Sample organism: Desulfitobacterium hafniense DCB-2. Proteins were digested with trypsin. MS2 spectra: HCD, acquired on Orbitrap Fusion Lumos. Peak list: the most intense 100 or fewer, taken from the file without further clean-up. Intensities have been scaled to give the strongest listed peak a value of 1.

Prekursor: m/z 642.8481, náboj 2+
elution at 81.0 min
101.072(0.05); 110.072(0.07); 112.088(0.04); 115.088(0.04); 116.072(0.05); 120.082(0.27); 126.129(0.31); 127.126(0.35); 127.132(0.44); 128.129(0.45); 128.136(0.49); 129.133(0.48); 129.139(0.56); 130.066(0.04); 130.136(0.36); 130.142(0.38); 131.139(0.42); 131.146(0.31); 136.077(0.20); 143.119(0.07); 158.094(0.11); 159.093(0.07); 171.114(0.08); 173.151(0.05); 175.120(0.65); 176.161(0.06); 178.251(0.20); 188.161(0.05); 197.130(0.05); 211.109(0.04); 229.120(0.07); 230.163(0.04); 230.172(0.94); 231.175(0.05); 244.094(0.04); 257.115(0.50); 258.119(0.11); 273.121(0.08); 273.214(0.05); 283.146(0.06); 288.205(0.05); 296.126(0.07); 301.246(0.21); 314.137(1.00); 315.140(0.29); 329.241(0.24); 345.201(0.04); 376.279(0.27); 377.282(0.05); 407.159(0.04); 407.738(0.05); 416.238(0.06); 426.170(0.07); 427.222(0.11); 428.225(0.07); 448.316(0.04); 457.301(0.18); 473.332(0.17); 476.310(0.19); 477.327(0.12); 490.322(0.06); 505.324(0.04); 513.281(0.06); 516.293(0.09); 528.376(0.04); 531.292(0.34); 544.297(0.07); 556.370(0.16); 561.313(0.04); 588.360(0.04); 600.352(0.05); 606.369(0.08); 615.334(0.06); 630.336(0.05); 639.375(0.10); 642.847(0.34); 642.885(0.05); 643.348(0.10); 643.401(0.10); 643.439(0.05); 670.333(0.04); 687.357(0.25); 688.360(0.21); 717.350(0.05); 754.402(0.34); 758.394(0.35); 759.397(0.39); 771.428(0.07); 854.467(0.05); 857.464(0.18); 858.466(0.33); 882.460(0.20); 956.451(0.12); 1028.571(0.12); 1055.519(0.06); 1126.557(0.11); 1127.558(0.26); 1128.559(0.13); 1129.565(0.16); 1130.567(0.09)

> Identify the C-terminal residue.
R, arginine.

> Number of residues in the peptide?
Residues: 8.

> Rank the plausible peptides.
[+229.1629]-VFYDQIDR
Confidence: 0.99

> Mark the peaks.
y1 at 175.120 | y4 at 531.292 | y7 at 956.451 | b1 at 329.241 | b2 at 476.310 | b3 at 639.375 | b4 at 754.402 | b5 at 882.460 | y1-NH3 at 158.094 | y2-NH3 at 273.121 | y4-H2O at 513.281 | a1 at 301.246 | a2 at 448.316 | a5 at 854.467 | precursor 2+ at 642.847 | internal YDQ at 407.159 | internal FYD at 426.170 | imm. Q at 101.072 | imm. R-NH3 at 112.088 | imm. F at 120.082 | imm. Y at 136.077 | tag ion at 230.172 | reporter at 126.129 | reporter at 127.126 | reporter at 127.132 | reporter at 128.129 | reporter at 128.136 | reporter at 129.133 | reporter at 129.139 | reporter at 130.136 | reporter at 130.142 | reporter at 131.139 | reporter at 131.146 | tag ion M+1 at 231.175 | precursor 2+ M+1 at 643.348

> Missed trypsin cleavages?
Zero missed sites.